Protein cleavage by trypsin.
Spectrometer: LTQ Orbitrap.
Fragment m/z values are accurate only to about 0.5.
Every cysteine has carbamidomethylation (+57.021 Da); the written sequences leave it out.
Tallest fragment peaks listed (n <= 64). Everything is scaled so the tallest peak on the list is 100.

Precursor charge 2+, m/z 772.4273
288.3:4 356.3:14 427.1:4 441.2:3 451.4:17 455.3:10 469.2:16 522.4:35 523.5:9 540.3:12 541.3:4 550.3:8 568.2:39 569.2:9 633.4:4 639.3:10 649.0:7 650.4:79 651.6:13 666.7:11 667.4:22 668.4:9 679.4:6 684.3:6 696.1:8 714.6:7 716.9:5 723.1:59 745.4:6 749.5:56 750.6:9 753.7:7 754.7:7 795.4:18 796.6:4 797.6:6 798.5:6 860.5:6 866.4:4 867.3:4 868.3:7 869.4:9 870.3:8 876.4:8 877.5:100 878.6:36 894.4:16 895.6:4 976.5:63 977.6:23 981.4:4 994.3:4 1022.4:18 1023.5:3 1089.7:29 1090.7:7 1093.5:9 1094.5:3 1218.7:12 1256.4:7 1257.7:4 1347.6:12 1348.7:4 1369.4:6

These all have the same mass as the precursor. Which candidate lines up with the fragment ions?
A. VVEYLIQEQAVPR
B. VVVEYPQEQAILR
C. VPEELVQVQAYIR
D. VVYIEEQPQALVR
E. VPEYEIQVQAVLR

Answer: C

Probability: 99%
Ion assignments: y7 at 877.5, y5 at 650.4, y8 at 976.5, y12++ at 723.1, y6 at 749.5, b5 at 568.2, y7 13C at 878.6, y4 at 522.4, y9 at 1089.7, y8 13C at 977.6, b6 at 667.4, b9 at 1022.4, b7 at 795.4, y3 at 451.4, b8 at 894.4, y5 13C at 651.6, y11 at 1347.6, y10 at 1218.7, a5 at 540.3, b4 at 455.3, b5 13C at 569.2, y6 13C at 750.6, y4 13C at 523.5, b10 at 1093.5, b6 13C at 668.4, b5-H2O at 550.3, y9 13C at 1090.7, y7-NH3 at 860.5, b8 13C at 895.6, y5-NH3 at 633.4, y11 13C at 1348.7, y2 at 288.3, b7 13C at 796.6, b9 13C at 1023.5, b10 13C at 1094.5